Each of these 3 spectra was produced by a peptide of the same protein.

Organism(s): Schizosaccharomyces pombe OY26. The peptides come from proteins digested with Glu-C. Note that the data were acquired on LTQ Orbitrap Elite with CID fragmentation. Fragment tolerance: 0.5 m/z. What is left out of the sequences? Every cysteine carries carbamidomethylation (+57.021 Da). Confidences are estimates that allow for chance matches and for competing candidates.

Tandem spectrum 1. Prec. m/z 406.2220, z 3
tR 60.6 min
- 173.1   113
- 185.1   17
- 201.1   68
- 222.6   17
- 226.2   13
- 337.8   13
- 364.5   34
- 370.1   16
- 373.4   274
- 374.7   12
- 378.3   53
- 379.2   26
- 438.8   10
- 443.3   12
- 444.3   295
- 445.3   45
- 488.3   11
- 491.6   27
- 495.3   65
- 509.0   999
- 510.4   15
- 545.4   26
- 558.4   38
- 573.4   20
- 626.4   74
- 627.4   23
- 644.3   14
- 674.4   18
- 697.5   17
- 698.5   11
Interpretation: TVMRWVPKAE
P(correct): 99%
Competing matches: none close
Identified fragments: 444.3 [y4] | 509.0 [y8(2+)] | 558.4 [y9(2+)] | 378.3 [b6-18(2+)] | 173.1 [a2] | 445.3 [y4+i]

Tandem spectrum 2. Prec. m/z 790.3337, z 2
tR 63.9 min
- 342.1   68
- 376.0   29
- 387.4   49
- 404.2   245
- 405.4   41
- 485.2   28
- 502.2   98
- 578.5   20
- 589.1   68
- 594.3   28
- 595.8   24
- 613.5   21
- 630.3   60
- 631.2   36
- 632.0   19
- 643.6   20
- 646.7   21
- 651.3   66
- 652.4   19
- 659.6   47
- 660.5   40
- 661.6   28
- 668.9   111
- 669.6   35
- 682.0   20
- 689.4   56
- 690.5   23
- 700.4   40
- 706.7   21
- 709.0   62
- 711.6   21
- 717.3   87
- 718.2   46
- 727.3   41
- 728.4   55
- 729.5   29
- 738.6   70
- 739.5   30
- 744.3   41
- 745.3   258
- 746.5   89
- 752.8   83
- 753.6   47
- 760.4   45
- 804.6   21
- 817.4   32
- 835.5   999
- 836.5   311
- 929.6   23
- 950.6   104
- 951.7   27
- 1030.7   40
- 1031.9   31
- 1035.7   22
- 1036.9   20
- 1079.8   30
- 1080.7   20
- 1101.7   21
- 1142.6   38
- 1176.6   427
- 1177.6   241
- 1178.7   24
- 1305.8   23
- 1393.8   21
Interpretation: WGCPEDPSGRYQAG
P(correct): 99%
Competing matches: none close
Identified fragments: 594.3 [y5] | 651.3 [y6] | 835.5 [y8] | 950.6 [y9] | 1176.6 [y11] | 668.9 [y12(2+)] | 404.2 [b3] | 630.3 [b5] | 745.3 [b6] | 1142.6 [b10] | 752.8 [b13(2+)] | 817.4 [y8-18] | 727.3 [b6-18] | 717.3 [a6] | 652.4 [y6+i] | 746.5 [b6+i] | 836.5 [y8+i] | 951.7 [y9+i] | 1177.6 [y11+i]

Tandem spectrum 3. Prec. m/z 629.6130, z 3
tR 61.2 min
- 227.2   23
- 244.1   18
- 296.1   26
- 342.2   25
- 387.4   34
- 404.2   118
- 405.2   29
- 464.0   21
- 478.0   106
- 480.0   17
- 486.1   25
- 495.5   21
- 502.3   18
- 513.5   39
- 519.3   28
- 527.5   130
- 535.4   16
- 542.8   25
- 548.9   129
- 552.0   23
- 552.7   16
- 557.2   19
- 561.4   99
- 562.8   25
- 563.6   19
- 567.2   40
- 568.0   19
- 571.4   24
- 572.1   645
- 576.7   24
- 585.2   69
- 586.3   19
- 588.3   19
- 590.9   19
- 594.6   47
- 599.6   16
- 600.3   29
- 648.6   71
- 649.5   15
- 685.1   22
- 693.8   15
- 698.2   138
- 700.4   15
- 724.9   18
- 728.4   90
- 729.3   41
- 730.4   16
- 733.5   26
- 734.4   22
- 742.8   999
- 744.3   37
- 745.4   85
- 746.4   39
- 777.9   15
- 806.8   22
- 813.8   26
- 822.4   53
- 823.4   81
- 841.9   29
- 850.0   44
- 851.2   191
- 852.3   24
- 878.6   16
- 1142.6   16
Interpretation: WGCPEDPSGRYQAGHVA
P(correct): 99%
Competing matches: none close
Identified fragments: 742.8 [y14(2+)] | 822.4 [y15(2+)] | 548.9 [y15(3+)] | 851.2 [y16(2+)] | 404.2 [b3] | 850.0 [b15(2+)] | 728.4 [y7-17] | 572.1 [y11(2+) or b10(2+)] | 745.4 [y7 or b6] | 405.2 [b3+i] | 729.3 [y7-17+i]

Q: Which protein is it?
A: Probable asparagine synthetase [glutamine-hydrolyzing] (asn1, P78753).

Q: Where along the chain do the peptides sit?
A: TVMRWVPKAE (528-537), WGCPEDPSGRYQAG (538-551), WGCPEDPSGRYQAGHVA (538-554).

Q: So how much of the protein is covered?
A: 27 of 557 residues; coverage 5%.